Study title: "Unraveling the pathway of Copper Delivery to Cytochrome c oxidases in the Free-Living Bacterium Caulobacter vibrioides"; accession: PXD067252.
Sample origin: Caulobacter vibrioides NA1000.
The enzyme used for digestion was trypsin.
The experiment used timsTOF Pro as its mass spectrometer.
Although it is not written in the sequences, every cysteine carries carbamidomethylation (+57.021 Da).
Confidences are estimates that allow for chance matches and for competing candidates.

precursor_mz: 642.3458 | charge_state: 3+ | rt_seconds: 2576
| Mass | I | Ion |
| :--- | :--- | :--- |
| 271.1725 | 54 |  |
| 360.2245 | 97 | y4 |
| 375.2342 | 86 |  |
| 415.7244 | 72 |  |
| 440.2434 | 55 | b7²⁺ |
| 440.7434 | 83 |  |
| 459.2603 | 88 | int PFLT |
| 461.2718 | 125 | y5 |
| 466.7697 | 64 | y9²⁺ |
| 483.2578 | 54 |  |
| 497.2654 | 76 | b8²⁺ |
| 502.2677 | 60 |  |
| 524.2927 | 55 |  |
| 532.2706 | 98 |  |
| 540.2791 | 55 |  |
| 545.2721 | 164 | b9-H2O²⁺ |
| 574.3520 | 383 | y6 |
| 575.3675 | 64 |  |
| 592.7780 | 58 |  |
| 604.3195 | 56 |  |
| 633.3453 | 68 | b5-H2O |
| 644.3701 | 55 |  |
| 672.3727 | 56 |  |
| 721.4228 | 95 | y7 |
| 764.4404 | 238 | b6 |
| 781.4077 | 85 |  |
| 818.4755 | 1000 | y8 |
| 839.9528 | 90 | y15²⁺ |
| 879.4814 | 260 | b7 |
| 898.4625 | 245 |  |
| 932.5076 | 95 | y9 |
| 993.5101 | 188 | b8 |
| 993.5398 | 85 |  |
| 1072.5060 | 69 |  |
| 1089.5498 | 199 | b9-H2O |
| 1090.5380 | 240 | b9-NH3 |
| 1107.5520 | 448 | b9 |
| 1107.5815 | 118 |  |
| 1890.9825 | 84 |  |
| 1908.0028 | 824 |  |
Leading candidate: VFRFTLDNNPFLTAAAK
Conf.: very strong, 99%
Intensity explained: 62%
Species: Caulobacter vibrioides
Residues whose order the peaks leave open: V1-F2, R3-L6, A14-K17